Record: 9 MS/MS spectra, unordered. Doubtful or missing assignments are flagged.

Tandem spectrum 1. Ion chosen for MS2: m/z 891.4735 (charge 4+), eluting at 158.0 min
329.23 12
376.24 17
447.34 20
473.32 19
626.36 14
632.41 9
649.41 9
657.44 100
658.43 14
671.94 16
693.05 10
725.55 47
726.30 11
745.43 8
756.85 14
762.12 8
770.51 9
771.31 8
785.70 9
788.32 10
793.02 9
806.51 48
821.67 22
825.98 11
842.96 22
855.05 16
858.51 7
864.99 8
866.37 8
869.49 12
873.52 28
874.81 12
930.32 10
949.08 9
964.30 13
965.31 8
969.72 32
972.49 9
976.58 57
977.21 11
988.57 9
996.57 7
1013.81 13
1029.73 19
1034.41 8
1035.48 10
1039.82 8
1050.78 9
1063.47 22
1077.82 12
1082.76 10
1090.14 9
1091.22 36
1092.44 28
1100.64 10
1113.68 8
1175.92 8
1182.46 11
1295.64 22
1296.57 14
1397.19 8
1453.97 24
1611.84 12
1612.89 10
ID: IQDVGLVPMGGVMSGAVPAAAAQEAVEEDIPIAK(+229.16) (confidence 90%)
Precursor neutral mass: 3561.865 Da | Order not fixed by the main ion series: I1-L6, P8-S14, G15-V17, A22-D29, P31-I32
Annotated peaks: y4 = 657.44, y17^2 = 976.58, b17^2 = 806.51, b7 = 725.55, b30^2 = 1453.97, y13^2 = 821.67, y2 = 447.34, y1 = 376.24, b18^2 = 855.05, b6 = 626.36, y4 iso1 = 658.43, a3 or y4^2 = 329.23, b17 = 1611.84, b17 iso1 = 1612.89, b14^2 = 693.05, y5 = 770.51, y20^2 = 1090.14, b29^2 = 1397.19, y7-18 = 996.57

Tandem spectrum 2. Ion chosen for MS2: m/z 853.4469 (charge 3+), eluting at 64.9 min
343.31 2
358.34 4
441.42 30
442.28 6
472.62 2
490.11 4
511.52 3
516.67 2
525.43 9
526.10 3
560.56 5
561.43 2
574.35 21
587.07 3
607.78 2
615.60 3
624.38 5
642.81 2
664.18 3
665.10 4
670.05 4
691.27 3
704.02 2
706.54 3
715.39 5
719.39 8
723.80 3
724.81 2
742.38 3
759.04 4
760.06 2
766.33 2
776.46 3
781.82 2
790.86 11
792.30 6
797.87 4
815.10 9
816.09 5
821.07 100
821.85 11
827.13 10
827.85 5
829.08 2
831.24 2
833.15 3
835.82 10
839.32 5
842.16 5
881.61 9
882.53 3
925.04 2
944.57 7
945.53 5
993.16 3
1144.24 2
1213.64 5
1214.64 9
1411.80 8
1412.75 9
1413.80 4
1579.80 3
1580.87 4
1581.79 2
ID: (+229.16)-K(+229.16)QPS(+79.97)PAPTPTAPAGAAC(+57.02)LER (confidence 80%); none of these (confidence 20%)
Precursor neutral mass: 2557.319 Da
Annotated peaks: precursor-98^3 = 821.07, b4-98^2 = 441.42, b6^2 or b7-98^2 = 574.35, y16^2 = 790.86, b4-98 = 881.61, b6-98^2 = 525.43, y6 = 719.39, y14 = 1411.80, y9 = 944.57, b8-98^2 = 624.38, y9 iso1 = 945.53, y12 = 1213.64, b5-98^2 = 490.11, b11-98^2 = 759.04, b2^2 = 358.34, b10-98^2 = 723.80, y14^2 = 706.54, y16 = 1579.80, b4-98 iso1 = 882.53, y7 = 776.46

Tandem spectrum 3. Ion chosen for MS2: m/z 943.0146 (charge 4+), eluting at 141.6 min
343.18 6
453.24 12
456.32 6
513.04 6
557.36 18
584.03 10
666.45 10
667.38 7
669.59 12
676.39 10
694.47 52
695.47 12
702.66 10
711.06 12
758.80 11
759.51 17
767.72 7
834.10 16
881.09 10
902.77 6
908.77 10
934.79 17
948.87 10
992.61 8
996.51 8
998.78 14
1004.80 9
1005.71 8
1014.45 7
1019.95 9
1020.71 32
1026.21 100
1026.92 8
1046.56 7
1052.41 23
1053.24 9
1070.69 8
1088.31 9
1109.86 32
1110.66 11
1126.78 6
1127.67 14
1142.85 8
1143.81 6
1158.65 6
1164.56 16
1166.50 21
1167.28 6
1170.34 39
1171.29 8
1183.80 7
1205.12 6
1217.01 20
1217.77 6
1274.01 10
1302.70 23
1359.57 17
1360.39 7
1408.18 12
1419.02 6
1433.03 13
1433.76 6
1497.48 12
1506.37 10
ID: (+229.16)-IITHPNFNGNTLDNDIMLIK(+229.16)LSSPATLN(+0.98)SR (confidence 75%); none of these (confidence 25%)
Precursor neutral mass: 3768.029 Da
Annotated peaks: y26^3 = 1026.21, b4 = 694.47, b28^3 = 1170.34, y18^2 = 1109.86, y17^2 or b7 = 1052.41, b8 or y19^2 = 1166.50, y20^2 = 1217.01, b3 = 557.36, y7 = 759.51, y23^2 = 1359.57, b13^2 = 834.10, y24^2 = 1433.03, b6^2 = 453.24, b10^2 = 669.59, b4 iso1 = 695.47, y21^2 = 1274.01, y11^2 = 702.66, b20^3 = 908.77, b4-18 = 676.39, a4 = 666.45, b15^2 = 948.87, y14^2 = 881.09, b8^2 = 584.03, b16-17^2 or b16-18^2 = 996.51, b17^2 = 1070.69, b19^2 = 1183.80, y10 = 1046.56, b2 = 456.32, b1 = 343.18, b21^2 = 1419.02

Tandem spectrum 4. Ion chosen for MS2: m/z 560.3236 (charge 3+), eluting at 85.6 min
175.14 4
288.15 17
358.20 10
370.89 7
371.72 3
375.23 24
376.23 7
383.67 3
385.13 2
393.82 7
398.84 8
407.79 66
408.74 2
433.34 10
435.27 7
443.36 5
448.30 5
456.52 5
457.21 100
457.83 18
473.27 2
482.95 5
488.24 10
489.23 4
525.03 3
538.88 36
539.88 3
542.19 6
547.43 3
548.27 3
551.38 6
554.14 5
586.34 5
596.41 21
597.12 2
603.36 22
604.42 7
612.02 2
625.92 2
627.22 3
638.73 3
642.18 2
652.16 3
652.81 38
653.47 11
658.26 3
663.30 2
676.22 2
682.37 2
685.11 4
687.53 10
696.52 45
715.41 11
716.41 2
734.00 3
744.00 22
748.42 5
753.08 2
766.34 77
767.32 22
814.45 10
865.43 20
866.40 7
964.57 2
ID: K(+229.16)VEEVVYDLSIR (confidence 95%)
Precursor neutral mass: 1677.949 Da | Order not fixed by the main ion series: K1-E3
Annotated peaks: b6^2 or b2 = 457.21, y6 = 766.34, b5^2 = 407.79, b10^2 = 696.52, b9^2 = 652.81, b7^2 = 538.88, y3 = 375.23, b11-18^2 = 744.00, y6 iso1 = 767.32, y5 = 603.36, b8^2 = 596.41, y7 = 865.43, y2 = 288.15, b4 = 715.41, y7^2 = 433.34, b10-18^2 = 687.53, y3-17 or b4^2 = 358.20, y4 = 488.24, b5 = 814.45, b5-18^2 = 398.84, y5 iso1 = 604.42, y3 iso1 = 376.23, y7 iso1 = 866.40, b3 = 586.34, y4 iso1 = 489.23, y1 = 175.14, y9^2 = 547.43, y6^2 = 383.67, b4 iso1 = 716.41, b11^2 = 753.08, y8 = 964.57

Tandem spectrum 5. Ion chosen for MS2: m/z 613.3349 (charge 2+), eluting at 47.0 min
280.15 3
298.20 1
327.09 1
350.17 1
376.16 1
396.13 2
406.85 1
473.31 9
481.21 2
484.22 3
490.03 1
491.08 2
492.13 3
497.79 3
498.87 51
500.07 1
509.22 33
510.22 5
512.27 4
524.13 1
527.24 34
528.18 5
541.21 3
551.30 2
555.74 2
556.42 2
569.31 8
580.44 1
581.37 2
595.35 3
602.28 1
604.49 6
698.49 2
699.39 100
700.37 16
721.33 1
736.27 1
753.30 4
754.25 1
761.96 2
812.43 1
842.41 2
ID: NDPSLPEPK(+229.16) (confidence 99%)
Precursor neutral mass: 1224.655 Da | Order not fixed by the main ion series: N1-D2, P3-L5, P6-E7, P8-K9
Annotated peaks: y4 = 699.39, y7^2 = 498.87, b5 = 527.24, b5-18 = 509.22, y4 iso1 = 700.37, y2 = 473.31, precursor-18^2 = 604.49, b5 iso1 = 528.18, b7 = 753.30, b7 iso1 = 754.25

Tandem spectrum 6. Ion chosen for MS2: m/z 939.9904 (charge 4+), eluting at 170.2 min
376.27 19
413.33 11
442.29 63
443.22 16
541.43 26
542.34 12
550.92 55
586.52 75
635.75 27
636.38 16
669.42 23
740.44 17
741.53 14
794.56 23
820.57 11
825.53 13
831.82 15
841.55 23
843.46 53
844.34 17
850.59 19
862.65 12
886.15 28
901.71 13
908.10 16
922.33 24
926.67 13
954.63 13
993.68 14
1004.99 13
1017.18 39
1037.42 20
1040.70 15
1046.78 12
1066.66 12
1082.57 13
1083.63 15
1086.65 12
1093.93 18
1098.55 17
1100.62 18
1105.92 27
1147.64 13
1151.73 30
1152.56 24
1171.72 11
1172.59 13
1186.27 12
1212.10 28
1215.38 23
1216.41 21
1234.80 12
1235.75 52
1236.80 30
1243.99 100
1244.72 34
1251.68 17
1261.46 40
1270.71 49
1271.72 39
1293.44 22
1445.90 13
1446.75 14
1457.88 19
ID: (+229.16)-AVENTVQEAVGQDEAVYMEEVPLALTAQVPGLR selected as M+1 (confidence 90%)
Precursor neutral mass: 3755.932 Da (M+1 peak) | Order not fixed by the main ion series: A1-V6, Q7-E8, Q12-D13, E14-A15, V16-Y17, M18-V21, P22-A24, P30-R33
Annotated peaks: y23^2 = 1243.99, b9^2 = 586.52, y4 = 442.29, b8^2 = 550.92, b6 = 843.46, y12 = 1235.75, b10 = 1270.71, b21^2 = 1261.46, b10 iso1 = 1271.72, b17^2 = 1017.18, y12 iso1 = 1236.80, y5 = 541.43, y8 = 841.55, y22^2 = 1215.38, y6 = 669.42, y24^2 = 1293.44, b8 = 1100.62, y20^2 = 1093.93, b6 iso1 = 844.34, y7 = 740.44, y4 iso1 = 443.22, y18^2 = 993.68, b18^2 or b8-18 = 1082.57, b16-18^2 = 926.67, y14-18 = 1445.90, b6-18 = 825.53, y9 = 954.63, y16^2 = 862.65, y23-18^2 = 1234.80, y5 iso1 = 542.34, b9 = 1171.72

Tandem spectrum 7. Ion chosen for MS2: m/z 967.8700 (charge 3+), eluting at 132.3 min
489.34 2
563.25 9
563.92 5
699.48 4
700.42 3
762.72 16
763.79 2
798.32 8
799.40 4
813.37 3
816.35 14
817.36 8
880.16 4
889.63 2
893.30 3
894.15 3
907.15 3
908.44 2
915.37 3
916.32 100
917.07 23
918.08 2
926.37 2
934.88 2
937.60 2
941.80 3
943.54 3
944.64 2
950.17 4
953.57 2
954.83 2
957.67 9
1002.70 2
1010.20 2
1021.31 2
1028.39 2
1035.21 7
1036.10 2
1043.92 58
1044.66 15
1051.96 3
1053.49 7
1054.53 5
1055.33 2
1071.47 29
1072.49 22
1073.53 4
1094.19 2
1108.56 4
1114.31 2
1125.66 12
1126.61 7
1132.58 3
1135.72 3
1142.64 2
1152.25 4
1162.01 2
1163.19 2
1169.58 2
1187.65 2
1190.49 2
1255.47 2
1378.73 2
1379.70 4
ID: TQLWASEPGTPPLPTSLPSQNPILK(+229.16) (confidence 90%)
Precursor neutral mass: 2900.588 Da | Order not fixed by the main ion series: T1-E7, P8-T10, P11-L13, P14-L17, P18-Q20, P22-K25
Annotated peaks: y15^2 = 916.32, y18^2 = 1043.92, b10 = 1071.47, b10 iso1 = 1072.49, y12^2 = 762.72, b7 = 816.35, y8 = 1125.66, y16-18^2 = 957.67, y8^2 = 563.25, b7 iso1 = 817.36, b7-18 = 798.32, b10-18 = 1053.49, y8 iso1 = 1126.61, y4 = 699.48, y5 = 813.37, b13 = 1378.73

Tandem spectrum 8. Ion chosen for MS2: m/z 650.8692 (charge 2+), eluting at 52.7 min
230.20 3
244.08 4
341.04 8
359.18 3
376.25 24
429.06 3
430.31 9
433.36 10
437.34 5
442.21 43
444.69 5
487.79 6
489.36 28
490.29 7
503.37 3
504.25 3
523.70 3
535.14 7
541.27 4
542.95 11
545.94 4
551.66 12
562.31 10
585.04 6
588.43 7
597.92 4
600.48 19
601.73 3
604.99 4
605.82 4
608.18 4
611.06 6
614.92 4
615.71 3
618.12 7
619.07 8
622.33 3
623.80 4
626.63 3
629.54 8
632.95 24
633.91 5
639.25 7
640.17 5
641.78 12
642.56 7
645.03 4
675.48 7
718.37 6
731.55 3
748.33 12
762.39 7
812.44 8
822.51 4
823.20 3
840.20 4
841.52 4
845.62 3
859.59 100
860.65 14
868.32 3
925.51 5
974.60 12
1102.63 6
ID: TPQDPSSVLK(+229.16) (confidence 99%)
Precursor neutral mass: 1299.724 Da | Order not fixed by the main ion series: P5-S6
Annotated peaks: y6 = 859.59, b4 = 442.21, y2 = 489.36, y1 = 376.25, y9^2 = 600.48, y6 iso1 = 860.65, precursor-18^2 = 641.78, y7 = 974.60, y8-18^2 = 542.95, y6^2 = 430.31, b8 = 812.44, y4 = 675.48, y3 = 588.43, y2 iso1 = 490.29, y8 = 1102.63, y7^2 = 487.79, b9 = 925.51, y6-18 = 841.52

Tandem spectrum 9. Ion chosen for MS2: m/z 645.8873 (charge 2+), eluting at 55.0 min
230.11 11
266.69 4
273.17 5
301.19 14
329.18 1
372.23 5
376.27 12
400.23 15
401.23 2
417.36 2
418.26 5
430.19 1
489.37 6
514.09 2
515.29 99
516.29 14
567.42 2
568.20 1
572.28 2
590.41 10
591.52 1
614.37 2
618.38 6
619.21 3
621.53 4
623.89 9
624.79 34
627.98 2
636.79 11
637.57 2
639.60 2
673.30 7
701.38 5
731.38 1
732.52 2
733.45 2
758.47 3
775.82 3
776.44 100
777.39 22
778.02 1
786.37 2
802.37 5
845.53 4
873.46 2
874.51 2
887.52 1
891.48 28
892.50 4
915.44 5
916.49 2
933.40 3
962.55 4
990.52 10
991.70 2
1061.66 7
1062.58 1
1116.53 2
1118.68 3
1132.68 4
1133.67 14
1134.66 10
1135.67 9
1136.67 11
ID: (+229.16)-AVN(+0.98)GETLK(+229.16) (confidence 99%)
Precursor neutral mass: 1289.760 Da | Order not fixed by the main ion series: none
Annotated peaks: y5 = 776.44, b3 = 515.29, y6 = 891.48, y5 iso1 = 777.39, b2 = 400.23, b1 = 301.19, b3 iso1 = 516.29, y1 = 376.27, precursor-18^2 = 636.79, y3 = 590.41, y7 = 990.52, a5 = 673.30, y2 = 489.37, b7 = 915.44, a2 = 372.23, b6 = 802.37, a1 = 273.17, y6 iso1 = 892.50, y5-18 = 758.47, y6-17 = 874.51, b2 iso1 = 401.23, y7 iso1 = 991.70, b4 = 572.28, b7 iso1 = 916.49, y3 iso1 = 591.52

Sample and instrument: The sample is from Homo sapiens. Live SH-SY5Y cells treated with probe (5 µM) ± competitor (25 µM) 30 min; lysis, CuAAC click to biotin-azide, MeOH/CHCl3 precipitation, reduction/alkylation, streptavidin enrichment, on-bead trypsin digestion, TMT labelling, fractionation; Orbitrap Fusion Lumos. Conditions of this sample: strain: SH-SY5Y; material: cell lysate; extract: streptavidin enrichment of probe-labelled proteins. Proteins were proteolysed with trypsin. Instrument: Orbitrap Fusion Lumos (fragmentation by CID). Expect fragment mass errors of up to 0.5 m/z.